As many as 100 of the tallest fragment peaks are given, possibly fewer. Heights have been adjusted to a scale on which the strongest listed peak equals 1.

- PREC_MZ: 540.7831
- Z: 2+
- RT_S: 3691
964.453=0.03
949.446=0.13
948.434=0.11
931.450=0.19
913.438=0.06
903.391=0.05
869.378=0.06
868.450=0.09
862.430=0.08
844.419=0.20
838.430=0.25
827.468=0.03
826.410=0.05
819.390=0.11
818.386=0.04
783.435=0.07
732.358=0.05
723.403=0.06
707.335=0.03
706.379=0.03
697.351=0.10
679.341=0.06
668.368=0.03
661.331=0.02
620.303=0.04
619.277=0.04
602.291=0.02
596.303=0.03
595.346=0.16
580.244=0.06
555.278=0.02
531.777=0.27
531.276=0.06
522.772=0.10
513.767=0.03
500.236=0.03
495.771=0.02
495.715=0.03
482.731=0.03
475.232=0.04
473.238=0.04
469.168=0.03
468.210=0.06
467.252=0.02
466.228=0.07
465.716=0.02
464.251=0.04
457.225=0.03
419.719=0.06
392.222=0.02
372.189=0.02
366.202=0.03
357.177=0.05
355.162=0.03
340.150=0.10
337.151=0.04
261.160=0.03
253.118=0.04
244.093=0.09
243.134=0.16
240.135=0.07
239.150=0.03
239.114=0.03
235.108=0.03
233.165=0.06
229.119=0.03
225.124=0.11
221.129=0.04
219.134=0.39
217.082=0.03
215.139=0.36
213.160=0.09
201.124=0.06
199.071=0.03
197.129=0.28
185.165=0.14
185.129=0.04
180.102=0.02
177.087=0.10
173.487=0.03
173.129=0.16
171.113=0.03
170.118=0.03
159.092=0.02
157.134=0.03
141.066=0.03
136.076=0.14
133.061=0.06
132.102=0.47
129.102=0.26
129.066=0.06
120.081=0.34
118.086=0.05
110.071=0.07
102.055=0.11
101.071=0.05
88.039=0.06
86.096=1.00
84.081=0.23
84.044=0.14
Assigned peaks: y1 at 132.10 | y2 at 219.13 | y3 at 366.20 | y4 at 467.25 | y5 at 595.35 | y6 at 723.40 | y7 at 838.43 | y7^2+ at 419.72 | b2 at 243.13 | b7 at 862.43 | b8^2+ at 475.23 | y2-H2O at 201.12 | y6-NH3 at 706.38 | b2-H2O at 225.12 | b3-H2O at 340.15 | b4-H2O at 468.21 | b5-H2O at 596.30 | b6-H2O at 697.35 | b7-H2O at 844.42 | b8-H2O at 931.45 | b8-H2O^2+ at 466.23 | a1 at 102.06 | a2 at 215.14 | precursor-H2O^2+ at 531.78 | internal LD at 229.12 | internal FS at 235.11 | internal DQ at 244.09 | internal LDQ at 357.18 | internal DQK at 372.19 | internal KTFS at 464.25 | internal DQKT at 473.24 | immonium E-H2O at 84.04 | immonium K-NH3 at 84.08 | immonium L/I at 86.10 | immonium D at 88.04 | immonium Q at 101.07 | immonium F at 120.08
Ranking:
- ELDQKTFSI	very high
Modified residues: none; Chemical formula: C48H77N11O17; Theoretical neutral mass: 1079.5499 Da; Cleavages seen: 7 of 8; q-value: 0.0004; Neutral mass: 1079.552 Da; Order not shown by the fragments: E1-L2

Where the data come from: Origin (species): Homo sapiens. Sample details: run type: fraction series; strain: SK-N-MC expressing HLA-A*02:01; material: cells; health: Ewing sarcoma; treatment: interferon gamma; dose: 100 IU/mL; time: 24 h; extract: HLA class I peptides (bb7.2 immunoprecipitation); fraction: 10. Prep note: protease digestion skipped. Mass spectrometer Orbitrap Fusion, fragmentation HCD.